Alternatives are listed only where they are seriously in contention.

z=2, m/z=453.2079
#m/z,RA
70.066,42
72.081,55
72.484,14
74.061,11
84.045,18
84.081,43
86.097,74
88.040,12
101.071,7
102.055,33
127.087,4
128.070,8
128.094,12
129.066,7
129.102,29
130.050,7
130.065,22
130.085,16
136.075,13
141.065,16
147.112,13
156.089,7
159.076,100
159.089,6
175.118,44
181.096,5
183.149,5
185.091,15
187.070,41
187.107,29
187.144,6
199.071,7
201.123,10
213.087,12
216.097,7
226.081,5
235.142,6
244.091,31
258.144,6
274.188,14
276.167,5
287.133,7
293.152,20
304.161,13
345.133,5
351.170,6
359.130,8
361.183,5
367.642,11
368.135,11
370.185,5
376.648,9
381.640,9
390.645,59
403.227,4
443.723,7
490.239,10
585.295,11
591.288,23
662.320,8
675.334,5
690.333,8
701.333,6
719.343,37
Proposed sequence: DAGATWER, probability 0.99
Formula: C38H56N12O14
Precursor error: -2.9 ppm
Bond coverage: 6 of 7
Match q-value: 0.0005
Protein match: BNR repeat protein (NITMOv2_0429, A0A0K2G7F3)
Residues: 62-69
Species: Nitrospira moscoviensis
Measured neutral mass: 904.401 Da
Fragment assignments: 175.118 y1 +R | 304.161 y2 +E | 490.239 y3 +W | 591.288 y4 +T | 662.320 y5 +A | 719.343 y6 +G | 187.070 b2 +DA | 244.091 b3 +G | 287.133 y2-17 | 701.333 y6-18 | 351.170 y6-18^2+ | 226.081 b3-18 | 88.040 a1 | 159.076 a2 | 216.097 a3 | 74.061 T immonium | 84.045 E-18 immonium | 102.055 E immonium | 159.089 W immonium

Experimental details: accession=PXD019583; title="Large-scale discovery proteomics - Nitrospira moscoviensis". The sample was sourced from Nitrospira moscoviensis. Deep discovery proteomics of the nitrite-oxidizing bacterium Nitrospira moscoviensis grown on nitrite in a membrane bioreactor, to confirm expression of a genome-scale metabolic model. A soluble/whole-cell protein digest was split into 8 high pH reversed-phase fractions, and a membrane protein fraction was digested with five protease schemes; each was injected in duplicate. Conditions of this sample: run type: fraction series; strain: M-1; genome: NZ_CP011801.1; material: cells; medium: NOB mineral salts medium with nitrite; setting: membrane bioreactor, steady state; extract: soluble protein fraction, high pH reversed-phase fractionated; fraction: high pH fraction 1. Protease: trypsin. The experiment used Q Exactive as its mass spectrometer.